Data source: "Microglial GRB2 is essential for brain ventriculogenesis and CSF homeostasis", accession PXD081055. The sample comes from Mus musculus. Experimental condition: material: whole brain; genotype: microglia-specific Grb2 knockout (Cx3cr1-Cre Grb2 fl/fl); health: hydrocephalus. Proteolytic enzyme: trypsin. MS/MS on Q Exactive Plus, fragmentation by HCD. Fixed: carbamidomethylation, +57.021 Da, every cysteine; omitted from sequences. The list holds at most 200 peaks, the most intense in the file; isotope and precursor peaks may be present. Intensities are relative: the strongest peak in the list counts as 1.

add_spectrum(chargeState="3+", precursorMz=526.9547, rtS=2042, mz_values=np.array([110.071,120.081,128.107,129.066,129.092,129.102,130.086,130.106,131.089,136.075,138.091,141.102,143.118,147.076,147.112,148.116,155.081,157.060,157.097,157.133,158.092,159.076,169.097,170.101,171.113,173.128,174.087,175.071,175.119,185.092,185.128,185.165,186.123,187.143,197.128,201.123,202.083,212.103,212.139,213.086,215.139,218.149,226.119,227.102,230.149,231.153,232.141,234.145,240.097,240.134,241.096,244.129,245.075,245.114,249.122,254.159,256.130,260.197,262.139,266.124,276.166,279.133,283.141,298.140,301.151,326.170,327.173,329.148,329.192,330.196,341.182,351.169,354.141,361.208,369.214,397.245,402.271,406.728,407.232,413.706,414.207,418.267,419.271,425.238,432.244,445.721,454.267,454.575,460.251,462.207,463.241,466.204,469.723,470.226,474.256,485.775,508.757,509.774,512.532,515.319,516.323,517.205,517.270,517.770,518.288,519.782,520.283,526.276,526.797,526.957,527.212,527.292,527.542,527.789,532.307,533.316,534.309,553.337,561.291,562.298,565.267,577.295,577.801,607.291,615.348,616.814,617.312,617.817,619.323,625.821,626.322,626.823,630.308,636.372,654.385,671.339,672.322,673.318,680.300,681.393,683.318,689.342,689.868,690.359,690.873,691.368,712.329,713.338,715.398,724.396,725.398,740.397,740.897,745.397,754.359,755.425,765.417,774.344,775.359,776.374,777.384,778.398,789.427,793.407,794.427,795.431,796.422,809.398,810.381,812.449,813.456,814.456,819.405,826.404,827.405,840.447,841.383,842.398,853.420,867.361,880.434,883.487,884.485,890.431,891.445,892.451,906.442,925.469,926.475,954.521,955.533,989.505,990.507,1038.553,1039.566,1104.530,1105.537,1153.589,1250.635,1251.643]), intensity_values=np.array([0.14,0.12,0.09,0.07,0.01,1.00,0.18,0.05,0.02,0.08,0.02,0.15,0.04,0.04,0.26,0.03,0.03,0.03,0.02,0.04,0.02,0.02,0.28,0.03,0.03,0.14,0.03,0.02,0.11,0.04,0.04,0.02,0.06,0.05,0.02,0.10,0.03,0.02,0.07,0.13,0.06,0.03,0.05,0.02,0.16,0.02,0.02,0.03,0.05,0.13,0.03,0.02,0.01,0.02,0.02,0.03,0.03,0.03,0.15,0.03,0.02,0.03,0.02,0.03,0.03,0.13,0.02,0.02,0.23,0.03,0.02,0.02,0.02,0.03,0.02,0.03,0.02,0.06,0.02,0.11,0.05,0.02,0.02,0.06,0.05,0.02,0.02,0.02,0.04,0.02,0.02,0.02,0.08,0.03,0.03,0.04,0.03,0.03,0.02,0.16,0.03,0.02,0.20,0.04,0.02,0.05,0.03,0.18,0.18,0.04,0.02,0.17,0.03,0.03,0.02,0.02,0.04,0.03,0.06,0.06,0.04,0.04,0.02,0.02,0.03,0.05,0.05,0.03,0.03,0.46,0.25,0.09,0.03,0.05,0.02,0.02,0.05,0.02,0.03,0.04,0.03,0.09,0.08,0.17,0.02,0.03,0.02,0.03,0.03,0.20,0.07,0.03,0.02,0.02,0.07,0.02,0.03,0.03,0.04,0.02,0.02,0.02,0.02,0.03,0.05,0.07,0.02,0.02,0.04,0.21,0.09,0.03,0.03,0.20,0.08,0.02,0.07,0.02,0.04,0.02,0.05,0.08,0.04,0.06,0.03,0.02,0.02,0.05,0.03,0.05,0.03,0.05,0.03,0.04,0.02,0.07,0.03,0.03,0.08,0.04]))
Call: VTKPDLVHQEAVDK
Est. probability: 99%
Mods: none
Error: +0.6 ppm
Intensity explained: 42%
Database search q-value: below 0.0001
Species: Mus musculus
Precursor neutral mass: 1577.842 Da
Stretches of unproven order: none
Peak assignments: 129.102 [y1-H2O], 625.821 [y11++], 147.112 [y1], 626.322 [y11++ isotope], 826.404 [y7], 130.086 [y1-NH3], 690.359 [int PDLVHQ], 262.139 [y2], 110.071 [immonium H], 173.128 [a2], 326.170 [int PDL], 413.706 [y7++], 201.123 [b2], 689.342 [y6], 626.823 [y11++ 2nd isotope], 689.868 [y12++], 1250.635 [y11], 827.405 [y7 isotope], 561.291 [y5], 425.238 [int PDLV], 562.298 [int PDLVH], 925.469 [y8], 130.106 [y1-H2O isotope], 672.322 [y6-NH3], 414.207 [y7++ isotope], 519.782 [y9++], 432.244 [y4], 636.372 [b6-H2O], 617.312 [y11-NH3++], 616.814 [y11-H2O++], 577.295 [y10++], 1251.643 [y11 isotope], 460.251 [y12+++], 526.957 [parent+++], 1038.553 [y9], 1153.589 [y10], 361.208 [y3], 691.368 [int PDLVHQ isotope], 926.475 [y8 isotope], 148.116 [y1 isotope], 740.397 [y13++], 520.283 [y9++ isotope], 617.817 [y11-NH3++ isotope], 329.148 [int QEA], 466.204 [int HQEA], 244.129 [y2-H2O], 1039.566 [y9 isotope], 327.173 [int PDL isotope], 671.339 [y6-H2O], 131.089 [y1-NH3 isotope], 463.241 [y8++], 740.897 [y13++ isotope], 454.267 [int KPDL], 577.801 [y10++ isotope], 654.385 [b6], 341.182 [int KPD], 245.114 [y2-NH3]
Apparently also in the isolation window: NSVFQQGM[Oxidation]K/2 at m/z 527.75, with 202.083 [b2], 301.151 [b3], 351.169 [y3], 754.359 [y6], 853.420 [y7]